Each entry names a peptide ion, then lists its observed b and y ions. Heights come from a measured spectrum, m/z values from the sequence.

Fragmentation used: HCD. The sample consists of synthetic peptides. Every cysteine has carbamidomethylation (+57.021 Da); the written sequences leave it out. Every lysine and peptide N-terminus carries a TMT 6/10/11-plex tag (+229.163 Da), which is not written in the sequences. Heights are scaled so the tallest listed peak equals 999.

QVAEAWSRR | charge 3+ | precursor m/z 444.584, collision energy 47
[166.11,10] "y2^2"
[175.12,619] "y1"
[209.63,20] "y3^2"
[302.67,30] "y4^2"
[338.19,100] "y5^2"
[358.23,999] "b1"
[418.25,40] "y3"
[438.23,30] "y7^2"
[457.30,490] "b2"
[487.76,20] "y8^2"
[528.33,240] "b3"
[604.33,10] "y4"
[657.38,130] "b4"
[675.37,20] "y5"
[728.41,20] "b5"
[914.49,10] "b6"

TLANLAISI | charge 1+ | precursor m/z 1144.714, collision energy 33
[331.22,180] "b1"
[444.30,250] "b2"
[515.34,310] "b3"
[629.38,659] "b4"
[742.47,669] "b5"
[813.50,999] "b6"
[814.50,20] "y8"
[926.59,420] "b7"
[1013.62,120] "b8"

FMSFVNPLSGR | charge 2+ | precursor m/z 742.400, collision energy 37
[175.12,300] "y1"
[232.14,90] "y2"
[319.17,120] "y3"
[377.24,619] "b1"
[432.26,30] "y4"
[508.28,340] "b2"
[529.31,360] "y5"
[595.31,350] "b3"
[643.35,200] "y6"
[841.45,559] "b5"
[889.49,190] "y8"
[955.49,999] "b6"
[976.52,470] "y9"
[1052.54,40] "b7"
[1107.56,599] "y10"
[1165.63,70] "b8"
[1252.66,30] "b9"

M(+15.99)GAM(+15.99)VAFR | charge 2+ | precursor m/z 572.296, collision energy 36
[175.12,999] "y1"
[320.17,40] "y5^2"
[322.19,70] "y2"
[377.21,809] "b1"
[393.22,120] "y3"
[434.23,20] "b2"
[492.29,190] "y4"
[505.26,140] "b3"
[639.33,10] "y5"
[652.30,200] "b4"
[710.37,70] "y6"
[751.37,80] "b5"
[767.39,310] "y7"
[822.41,150] "b6"
[969.47,20] "b7"

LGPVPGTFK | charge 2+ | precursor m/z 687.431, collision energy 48
[343.25,999] "b1"
[376.28,629] "y1"
[389.74,20] "y5^2"
[400.28,969] "b2"
[497.33,210] "b3"
[523.34,270] "y2"
[596.40,260] "b4"
[624.39,120] "y3"
[681.41,150] "y4"
[750.47,30] "b6"
[778.47,759] "y5"
[851.52,20] "b7"
[877.53,30] "y6"
[974.59,10] "y7"
[1031.61,30] "y8"

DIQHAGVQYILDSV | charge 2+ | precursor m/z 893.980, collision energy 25
[205.12,20] "y2"
[320.15,10] "y3"
[345.20,30] "b1"
[433.23,20] "y4"
[458.28,10] "b2"
[475.77,60] "b7^2"
[539.80,270] "b8^2"
[546.31,30] "y5"
[586.34,60] "b3"
[621.33,759] "b9^2"
[677.87,999] "b10^2"
[709.38,40] "y6"
[723.40,90] "b4"
[734.41,470] "b11^2"
[791.92,959] "b12^2"
[794.44,90] "b5"
[835.44,330] "b13^2"
[837.44,40] "y7"
[851.46,30] "b6"
[950.53,140] "b7"
[1064.56,20] "y10"
[1078.58,80] "b8"
[1201.62,20] "y11"
[1241.65,50] "b9"
[1354.73,30] "b10"
[1442.76,10] "y13"

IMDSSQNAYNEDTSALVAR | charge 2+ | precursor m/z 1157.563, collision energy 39
[175.12,360] "y1"
[246.16,110] "y2"
[343.25,579] "b1"
[345.22,80] "y3"
[458.31,50] "y4"
[474.29,220] "b2"
[529.35,100] "y5"
[589.32,999] "b3"
[616.38,110] "y6"
[676.35,170] "b4"
[717.43,909] "y7"
[763.39,120] "b5"
[832.45,200] "y8"
[891.44,110] "b6"
[961.49,70] "y9"
[1005.49,250] "b7"
[1075.54,100] "y10"
[1076.52,250] "b8"
[1238.60,140] "y11"
[1239.59,200] "b9"
[1309.64,130] "y12"
[1353.63,60] "b10"
[1423.68,110] "y13"
[1482.67,50] "b11"
[1638.77,70] "y15"
[1725.80,130] "y16"

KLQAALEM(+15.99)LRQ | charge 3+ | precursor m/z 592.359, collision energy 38
[147.08,333] "y1"
[294.22,416] "b1^2"
[350.76,333] "b2^2"
[414.79,833] "b3^2"
[416.26,83] "y3"
[450.31,500] "b4^2"
[485.83,916] "b5^2"
[542.37,833] "b6^2"
[606.89,999] "b7^2"
[680.41,166] "b8^2"

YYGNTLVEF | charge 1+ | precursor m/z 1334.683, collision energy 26
[393.23,120] "b1"
[556.30,170] "b2"
[613.32,70] "b3"
[727.36,170] "b4"
[828.41,330] "b5"
[941.49,659] "b6"
[942.46,40] "y8"
[1040.56,999] "b7"
[1169.60,779] "b8"

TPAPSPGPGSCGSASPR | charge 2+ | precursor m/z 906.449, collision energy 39
[175.12,40] "y1"
[272.17,110] "y2"
[331.22,999] "b1"
[359.20,50] "y3"
[430.24,40] "y4"
[488.22,170] "y10^2"
[499.31,420] "b3"
[516.73,40] "y11^2"
[565.26,450] "y12^2"
[574.29,70] "y6"
[608.77,80] "y13^2"
[657.30,100] "y14^2"
[683.39,210] "b5"
[734.33,70] "y7"
[741.34,50] "y16^2"
[821.36,40] "y8"
[837.47,60] "b7"
[878.38,50] "y9"
[975.43,100] "y10"
[1032.45,130] "y11"
[1129.51,370] "y12"
[1216.54,100] "y13"
[1313.59,460] "y14"
[1384.63,100] "y15"
[1481.68,729] "y16"

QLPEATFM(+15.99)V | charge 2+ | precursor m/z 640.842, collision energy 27
[265.12,999] "y2"
[412.19,260] "y3"
[471.31,310] "b2"
[697.41,230] "b4"
[768.45,420] "b5"
[810.37,90] "y7"
[869.49,799] "b6"
[1016.56,699] "b7"
[1163.60,70] "b8"